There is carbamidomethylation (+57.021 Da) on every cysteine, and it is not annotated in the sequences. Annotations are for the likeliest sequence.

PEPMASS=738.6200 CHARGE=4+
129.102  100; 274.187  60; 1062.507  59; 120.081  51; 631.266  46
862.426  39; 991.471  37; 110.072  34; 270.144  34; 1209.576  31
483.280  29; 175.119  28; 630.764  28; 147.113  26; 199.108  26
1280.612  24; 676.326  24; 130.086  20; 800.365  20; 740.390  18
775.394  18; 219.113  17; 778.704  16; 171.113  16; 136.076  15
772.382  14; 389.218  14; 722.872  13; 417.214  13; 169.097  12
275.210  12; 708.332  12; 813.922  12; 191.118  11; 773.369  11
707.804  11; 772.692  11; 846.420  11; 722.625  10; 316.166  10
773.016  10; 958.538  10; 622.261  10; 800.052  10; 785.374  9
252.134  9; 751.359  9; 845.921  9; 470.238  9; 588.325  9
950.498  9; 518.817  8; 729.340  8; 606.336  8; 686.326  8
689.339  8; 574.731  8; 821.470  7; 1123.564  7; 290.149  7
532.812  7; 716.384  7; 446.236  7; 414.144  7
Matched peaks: 175.119 = y1 +R, 274.187 = y2 +V, 389.218 = y3 +D, 446.236 = y4 +G, 676.326 = y6 +TE, 775.394 = y7 +V, 862.426 = y8 +S, 991.471 = y9 +E, 1062.507 = y10 +A, 1209.576 = y11 +F, 1280.612 = y12 +A, 689.339 = y13++ +P, 846.420 = y23+++, 800.365 = b7-H2O, 252.134 = int. TPA-H2O, 270.144 = int. TPA, 290.149 = int. AFA, 316.166 = int. PAF, 417.214 = int. TPAF, 120.081 = F immonium
Proposed peptides:
1. [Acetyl]-TTAVCKDDLVTVKTPAFAESVTEGDVR (almost certain)
Chemical formula: C126H207N33O46S; Error: -2.9 ppm; Intensity explained: 42%; Backbone bonds with an ion: 13 of 26; From protein: Dihydrolipoyllysine-residue succinyltransferase component of 2-oxoglutarate dehydrogenase complex, mitochondrial (DLST, P36957)

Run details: The specimen is from Homo sapiens. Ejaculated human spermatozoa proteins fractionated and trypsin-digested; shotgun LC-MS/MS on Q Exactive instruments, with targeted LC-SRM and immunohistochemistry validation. Recorded for this sample: material: ejaculated spermatozoa. Proteins were subjected to digestion with trypsin. Which fragmentation method? HCD.